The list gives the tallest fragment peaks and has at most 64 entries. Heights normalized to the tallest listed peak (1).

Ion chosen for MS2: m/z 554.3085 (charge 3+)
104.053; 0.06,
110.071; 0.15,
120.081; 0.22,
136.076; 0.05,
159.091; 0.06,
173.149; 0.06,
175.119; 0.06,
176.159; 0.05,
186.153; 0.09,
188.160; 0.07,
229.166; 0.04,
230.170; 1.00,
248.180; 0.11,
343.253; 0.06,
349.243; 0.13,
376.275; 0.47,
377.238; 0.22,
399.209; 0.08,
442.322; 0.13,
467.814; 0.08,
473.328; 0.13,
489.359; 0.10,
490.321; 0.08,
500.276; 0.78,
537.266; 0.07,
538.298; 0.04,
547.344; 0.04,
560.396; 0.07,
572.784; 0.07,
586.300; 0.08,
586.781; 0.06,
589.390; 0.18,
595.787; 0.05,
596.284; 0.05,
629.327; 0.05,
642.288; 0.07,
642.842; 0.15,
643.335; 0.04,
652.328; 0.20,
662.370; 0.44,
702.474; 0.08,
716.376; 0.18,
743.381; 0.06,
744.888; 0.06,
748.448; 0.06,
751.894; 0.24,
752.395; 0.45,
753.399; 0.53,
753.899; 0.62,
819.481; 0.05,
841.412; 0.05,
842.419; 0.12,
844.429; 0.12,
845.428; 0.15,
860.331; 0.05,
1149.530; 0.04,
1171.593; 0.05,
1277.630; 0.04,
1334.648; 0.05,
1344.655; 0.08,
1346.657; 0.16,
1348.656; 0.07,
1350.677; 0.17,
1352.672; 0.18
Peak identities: -
Match: no reliable match

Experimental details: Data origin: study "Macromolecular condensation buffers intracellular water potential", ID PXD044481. In terms of species, the sample is from Mus musculus. Sample details: material: primary lung fibroblasts; tmt channels: control, hypoosmotic, hyperosmotic, low temperature, high temperature (duplicates) mixed in one run. Proteolysis: trypsin. Mass spectrometer: Q Exactive. Fragmentation method: HCD.